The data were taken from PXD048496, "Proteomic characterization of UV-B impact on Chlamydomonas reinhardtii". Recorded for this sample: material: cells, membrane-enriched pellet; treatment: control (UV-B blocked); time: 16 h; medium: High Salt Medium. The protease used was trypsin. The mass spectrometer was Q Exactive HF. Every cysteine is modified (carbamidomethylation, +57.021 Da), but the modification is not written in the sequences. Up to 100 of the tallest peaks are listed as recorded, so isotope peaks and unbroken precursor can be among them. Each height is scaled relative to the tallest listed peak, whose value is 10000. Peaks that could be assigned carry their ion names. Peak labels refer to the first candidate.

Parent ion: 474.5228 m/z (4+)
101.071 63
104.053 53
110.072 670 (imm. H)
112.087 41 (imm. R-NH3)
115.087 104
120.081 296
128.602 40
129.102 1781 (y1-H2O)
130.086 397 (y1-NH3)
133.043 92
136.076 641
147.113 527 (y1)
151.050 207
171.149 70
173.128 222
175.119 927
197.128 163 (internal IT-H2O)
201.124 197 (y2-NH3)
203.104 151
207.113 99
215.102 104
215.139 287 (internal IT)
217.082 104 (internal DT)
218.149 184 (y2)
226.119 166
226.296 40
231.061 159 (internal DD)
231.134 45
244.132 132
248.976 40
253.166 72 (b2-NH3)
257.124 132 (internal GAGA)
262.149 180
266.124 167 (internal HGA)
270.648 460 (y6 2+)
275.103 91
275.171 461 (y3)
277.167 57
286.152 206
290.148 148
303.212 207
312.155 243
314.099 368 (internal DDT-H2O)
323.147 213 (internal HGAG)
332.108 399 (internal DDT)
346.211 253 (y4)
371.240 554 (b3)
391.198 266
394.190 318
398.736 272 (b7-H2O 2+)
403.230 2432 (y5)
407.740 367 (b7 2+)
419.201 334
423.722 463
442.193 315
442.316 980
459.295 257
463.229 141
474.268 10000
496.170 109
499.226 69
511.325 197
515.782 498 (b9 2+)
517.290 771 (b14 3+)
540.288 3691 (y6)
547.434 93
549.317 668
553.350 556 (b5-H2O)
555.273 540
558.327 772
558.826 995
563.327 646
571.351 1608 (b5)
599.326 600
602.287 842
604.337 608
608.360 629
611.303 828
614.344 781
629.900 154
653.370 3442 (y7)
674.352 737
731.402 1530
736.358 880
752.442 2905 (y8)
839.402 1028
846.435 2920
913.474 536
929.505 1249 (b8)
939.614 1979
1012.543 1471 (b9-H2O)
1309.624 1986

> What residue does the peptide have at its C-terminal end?
That is lysine (K).

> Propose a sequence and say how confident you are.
{"RITVTKDDTIVLHGAGAK": "near certain, 99%"}

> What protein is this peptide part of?
Mitochondrial chaperonin 60 (cpn60C, I2FKQ9), residues 349 to 366.

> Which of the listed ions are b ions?
b3, b5, b7, b8, b9 and b14.